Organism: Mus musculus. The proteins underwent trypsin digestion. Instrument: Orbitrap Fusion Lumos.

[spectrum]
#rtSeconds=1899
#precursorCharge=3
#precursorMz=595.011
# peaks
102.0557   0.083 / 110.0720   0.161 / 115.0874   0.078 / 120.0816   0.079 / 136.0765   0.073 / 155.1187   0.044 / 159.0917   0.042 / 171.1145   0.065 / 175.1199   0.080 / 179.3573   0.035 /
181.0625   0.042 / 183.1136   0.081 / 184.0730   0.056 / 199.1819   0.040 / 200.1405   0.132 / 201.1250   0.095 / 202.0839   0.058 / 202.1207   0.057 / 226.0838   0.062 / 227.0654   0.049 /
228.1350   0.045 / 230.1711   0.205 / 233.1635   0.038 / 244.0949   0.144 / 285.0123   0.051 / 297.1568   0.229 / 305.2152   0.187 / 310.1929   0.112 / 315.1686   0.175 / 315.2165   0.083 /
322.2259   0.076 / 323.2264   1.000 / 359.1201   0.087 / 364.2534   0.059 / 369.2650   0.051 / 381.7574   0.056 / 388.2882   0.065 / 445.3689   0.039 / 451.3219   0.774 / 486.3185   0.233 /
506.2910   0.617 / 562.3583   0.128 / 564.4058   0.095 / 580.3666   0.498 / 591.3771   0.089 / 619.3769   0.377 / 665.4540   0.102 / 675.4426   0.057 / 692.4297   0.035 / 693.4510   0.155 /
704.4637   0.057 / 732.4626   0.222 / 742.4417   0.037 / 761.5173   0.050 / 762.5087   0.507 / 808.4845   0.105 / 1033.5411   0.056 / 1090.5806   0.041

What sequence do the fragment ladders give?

Charge 3+ and m/z 595.011 put the neutral mass of the precursor at 1782.011 Da.

y-ion ladder, read starting at the C-terminus, from H2O plus a proton (19.018):
y1 451.3219: +432.3041 = K(+304.21)
y2 580.3666: +129.0447 = E
y3 693.4510: +113.0844 = L/I
y4 808.4845: +115.0335 = D
Going from the last y ion to the whole peptide (MH+): 974.53 = a gap, left open

b ladder (N-terminus first), start = proton (1.007):
b2 506.2910: +505.2837 = maybe N + S, after taking off the terminal +304.21; order not shown
b3 619.3769: +113.0859 = L/I
b4 732.4626: +113.0857 = L/I
b? 1090.5806: +358.1180 = a gap, left open
From the last b ion up to MH+ less water: 674.43 = a gap, left open

b 732.4626 plus y 808.4845 differs from the neutral mass plus two protons by 243.08 = maybe D + Q, or E + N; order not shown

From these steps alone: [505.2837 Da]LL[243.08 Da]DLEK[TMTpro]. Any L could be I.

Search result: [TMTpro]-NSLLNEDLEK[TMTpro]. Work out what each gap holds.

The gap of 505.2837 is [TMTpro]-NS, calculated 505.282.
The gap of 243.08 is NE, calculated 243.086.
Total: 1782.002 Da calculated, 1782.011 Da from the precursor.

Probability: 99%
Peak identities: immonium E (102.0557) | intact tag (305.2152) | NED internal (359.1201) | y1+ (451.3219) | b2+ (506.2910) | y2-H2O+ (562.3583) | y2+ (580.3666) | a3+ (591.3771) | b3+ (619.3769) | y3-H2O+ (675.4426) | y3+ (693.4510) | a4+ (704.4637) | b4+ (732.4626) | y4+ (808.4845) | b7+ (1090.5806)